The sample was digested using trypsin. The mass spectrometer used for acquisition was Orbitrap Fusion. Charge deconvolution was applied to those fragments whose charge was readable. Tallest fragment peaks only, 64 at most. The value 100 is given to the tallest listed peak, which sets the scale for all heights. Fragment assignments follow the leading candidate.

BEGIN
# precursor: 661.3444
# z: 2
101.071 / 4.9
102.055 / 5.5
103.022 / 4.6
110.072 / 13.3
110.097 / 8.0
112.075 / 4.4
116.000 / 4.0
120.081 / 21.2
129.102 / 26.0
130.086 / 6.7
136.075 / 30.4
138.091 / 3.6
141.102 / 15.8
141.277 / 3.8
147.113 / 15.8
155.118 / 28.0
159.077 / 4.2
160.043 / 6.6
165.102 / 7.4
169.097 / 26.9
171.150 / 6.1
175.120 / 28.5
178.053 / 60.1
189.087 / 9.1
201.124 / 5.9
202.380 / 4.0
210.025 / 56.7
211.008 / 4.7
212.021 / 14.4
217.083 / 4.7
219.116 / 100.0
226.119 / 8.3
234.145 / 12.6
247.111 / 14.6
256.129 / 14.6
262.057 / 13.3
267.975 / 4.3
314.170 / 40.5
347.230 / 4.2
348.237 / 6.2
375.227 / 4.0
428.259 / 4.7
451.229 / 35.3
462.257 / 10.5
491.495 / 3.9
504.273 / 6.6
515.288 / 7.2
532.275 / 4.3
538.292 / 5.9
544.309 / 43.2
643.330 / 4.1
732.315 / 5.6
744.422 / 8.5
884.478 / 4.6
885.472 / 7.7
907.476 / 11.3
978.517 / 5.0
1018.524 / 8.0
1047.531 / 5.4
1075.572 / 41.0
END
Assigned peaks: 147.113 y1; 544.309 y5; 744.422 y7; 907.476 y8; 978.517 y9; 1075.572 y10; 538.292 y10++; 247.111 b2; 129.102 y1-H2O; 130.086 y1-NH3; 219.116 a2; 532.275 int PAYSL; 101.071 imm(Q); 136.075 imm(Y)
Rank 1: M(ox)VPAYSLPQATK
Probability: 99%
Close rivals: none found
Modified residues: oxidation on M1
Mass error: -0.4 ppm
Intensity explained: 36%
Bonds covered: 6 of 11
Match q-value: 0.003